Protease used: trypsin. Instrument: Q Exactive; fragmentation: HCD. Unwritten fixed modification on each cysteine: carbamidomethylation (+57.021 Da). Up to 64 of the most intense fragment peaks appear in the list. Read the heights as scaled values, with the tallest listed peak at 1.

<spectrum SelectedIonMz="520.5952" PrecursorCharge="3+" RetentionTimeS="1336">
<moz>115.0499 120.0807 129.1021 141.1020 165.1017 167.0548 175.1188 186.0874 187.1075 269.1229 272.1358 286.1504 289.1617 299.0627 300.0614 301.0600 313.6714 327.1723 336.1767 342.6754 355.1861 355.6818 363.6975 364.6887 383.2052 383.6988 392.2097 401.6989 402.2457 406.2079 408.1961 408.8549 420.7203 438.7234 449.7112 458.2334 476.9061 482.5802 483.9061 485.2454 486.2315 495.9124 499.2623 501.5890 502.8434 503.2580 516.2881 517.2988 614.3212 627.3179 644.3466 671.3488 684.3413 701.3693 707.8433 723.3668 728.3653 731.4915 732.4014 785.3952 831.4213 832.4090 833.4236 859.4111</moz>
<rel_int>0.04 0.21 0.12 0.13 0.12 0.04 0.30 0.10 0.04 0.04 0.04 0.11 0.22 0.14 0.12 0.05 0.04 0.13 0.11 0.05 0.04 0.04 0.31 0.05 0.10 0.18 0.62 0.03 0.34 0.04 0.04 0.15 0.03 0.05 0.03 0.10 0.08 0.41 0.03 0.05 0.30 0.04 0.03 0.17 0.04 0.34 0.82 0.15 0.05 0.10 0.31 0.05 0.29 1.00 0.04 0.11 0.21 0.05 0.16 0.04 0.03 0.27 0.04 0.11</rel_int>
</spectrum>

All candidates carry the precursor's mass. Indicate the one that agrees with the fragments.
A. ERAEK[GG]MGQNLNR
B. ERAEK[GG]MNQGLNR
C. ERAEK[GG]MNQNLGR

Candidate A.

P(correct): 99%
Ions assigned: y1 (175.1188); GQ internal (186.0874); b2-17 (269.1229); y2-17 (272.1358); b2 (286.1504); y2 (289.1617); y6-17^2+ (342.6754); b5-18^2+ (355.6818); b5^2+ (364.6887); y3 (402.2457); y7-17^2+ (408.1961); b7-18^2+ (449.7112); a4 (458.2334); b4 (486.2315); y4-17 (499.2623); y4 (516.2881); y5-17 (627.3179); y5 (644.3466); y6-17 (684.3413); y6 (701.3693); b5 (728.3653); y7 (832.4090); b6 (859.4111)